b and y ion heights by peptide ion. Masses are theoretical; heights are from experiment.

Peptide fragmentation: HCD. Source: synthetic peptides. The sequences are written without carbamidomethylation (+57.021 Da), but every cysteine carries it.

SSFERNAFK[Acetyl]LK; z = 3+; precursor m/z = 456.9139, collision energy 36
<pre>
147.113  1000 y1
175.071  510 b2
260.197  670 y2
361.167  10 b6++
430.302  530 y3
459.780  230 y7++
524.301  590 y8++
577.371  290 y4
597.835  890 y9++
607.283  60 b5
641.351  320 y10++
648.408  90 y5
721.326  100 b6
762.451  90 y6
792.363  30 b7
1047.595  20 y8
</pre>

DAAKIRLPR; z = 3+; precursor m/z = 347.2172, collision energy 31
<pre>
175.119  80 y1
187.071  70 b2
271.182  20 y4++
272.172  30 y2
327.724  120 y5++
385.256  30 y3
391.772  290 y6++
427.290  1000 y7++
462.809  210 y8++
</pre>

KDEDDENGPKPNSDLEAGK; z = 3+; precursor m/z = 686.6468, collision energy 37
<pre>
147.113  433 y1
204.134  1000 y2
244.129  117 b2
275.171  950 y3
373.172  83 b3
404.214  200 y4
465.730  100 y9++
488.199  133 b4
517.298  283 y5
578.304  17 y11++
603.226  183 b5
606.815  50 y12++
632.325  67 y6
663.836  100 y13++
670.292  33 b12++
713.808  33 b13++
719.357  167 y7
728.357  83 y14++
732.268  150 b6
771.321  283 b14++
785.871  117 y15++
827.863  67 b15++
833.400  133 y8
843.384  83 y16++
846.311  83 b7
892.384  67 b16++
903.333  150 b8
907.906  117 y17++
930.453  916 y9
956.414  50 b18++
965.419  283 y18++
1000.385  100 b9
1058.548  33 y10
1128.480  100 b10
1155.600  50 y11
1212.622  67 y12
1326.665  33 y13
</pre>

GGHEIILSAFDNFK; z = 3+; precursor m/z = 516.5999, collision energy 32
<pre>
147.113  70 y1
252.109  110 b3
294.181  140 y2
304.164  40 b6++
335.663  110 y5++
371.182  20 y6++
381.152  460 b4
408.224  230 y3
414.698  20 y7++
494.236  950 b5
523.251  490 y4
607.320  1000 b6
670.320  910 y5
720.404  160 b7
741.357  490 y6
807.436  80 b8
828.389  940 y7
941.473  100 y8
</pre>

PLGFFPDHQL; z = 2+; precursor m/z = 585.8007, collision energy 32
<pre>
132.102  70 y1
211.144  480 b2
260.160  90 y2
268.166  410 b3
397.219  360 y3
415.234  210 b4
456.224  50 b8++
520.253  70 b9++
562.302  100 b5
609.299  1000 y5
756.367  440 y6
774.382  80 b7
903.436  90 y7
911.441  110 b8
960.457  800 y8
1073.542  270 y9
</pre>

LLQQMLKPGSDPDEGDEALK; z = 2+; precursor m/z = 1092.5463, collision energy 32
<pre>
147.113  125 y1
227.175  83 b2
260.197  146 y2
331.234  146 y3
355.234  167 b3
460.277  167 y4
483.293  271 b4
614.333  500 b5
632.325  125 y6
727.417  375 b6
761.368  292 y7
855.512  62 b7
952.565  42 b8
973.447  1000 y9
979.462  83 y18++
1211.645  354 b11
1232.528  62 y12
1329.580  917 y13
1457.675  104 y14
1570.760  42 y15
</pre>

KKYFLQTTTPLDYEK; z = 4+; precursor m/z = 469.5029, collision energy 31
<pre>
129.102  810 b2++
147.113  400 y1
257.197  30 b2
276.155  180 y2
382.695  500 y6++
420.261  80 b3
439.219  340 y3
455.263  70 b7++
505.787  80 b8++
554.246  1000 y4
556.311  270 b9++
667.330  330 y5
680.413  50 b5
764.383  400 y6
808.472  60 b6
909.519  50 b7
</pre>

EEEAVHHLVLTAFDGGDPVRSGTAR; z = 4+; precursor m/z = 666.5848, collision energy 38
<pre>
175.119  120 y1
259.092  50 b2
404.225  20 y4
416.683  10 b7++
422.243  1000 y8++
473.225  40 b8++
491.257  60 y5
508.268  10 y10++
522.759  30 b9++
536.778  390 y11++
594.292  140 y12++
667.826  170 y13++
695.299  30 b6
703.345  130 y14++
753.868  130 y15++
802.416  10 y23+++
810.410  90 y16++
832.358  60 b7
843.480  50 y8
859.945  40 y17++
916.487  50 y18++
945.442  40 b8
985.016  10 y19++
1044.511  30 b9
</pre>

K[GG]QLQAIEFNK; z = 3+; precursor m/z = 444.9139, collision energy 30
<pre>
147.113  160 y1
242.648  80 b3++
261.156  710 y2
325.679  100 y5++
371.204  490 b2
408.224  630 y3
484.288  400 b3
537.267  1000 y4
545.798  70 y9++
612.346  290 b4
650.351  440 y5
683.383  670 b5
721.388  630 y6
</pre>

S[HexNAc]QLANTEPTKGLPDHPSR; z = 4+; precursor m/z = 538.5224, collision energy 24
<pre>
248.635  20 y4++
354.675  160 y6++
359.204  40 y3
402.219  10 y11+++
496.263  150 y4
516.930  40 y14+++
540.609  130 y15+++
578.304  310 y16+++
602.825  170 y11++
620.990  60 y17+++
667.347  70 y12++
708.342  260 y6
717.870  140 y13++
774.892  380 y14++
810.410  760 y15++
866.952  1000 y16++
</pre>

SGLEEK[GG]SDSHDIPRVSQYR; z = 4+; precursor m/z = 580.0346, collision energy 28
<pre>
145.061  110 b2
175.119  20 y1
258.145  200 b3
387.187  80 b4
424.227  50 y10+++
453.237  410 y11+++
491.580  40 y12+++
509.793  250 y8++
516.230  40 b5
520.590  180 y13+++
567.307  180 y9++
601.303  400 y14+++
635.836  60 y10++
644.317  510 y15+++
650.276  20 b11++
652.341  20 y5
679.352  120 y11++
687.331  1000 y16+++
725.026  340 y17+++
736.866  90 y12++
744.033  180 y18+++
758.368  30 b6
780.382  240 y13++
901.451  60 y14++
960.427  70 b8
</pre>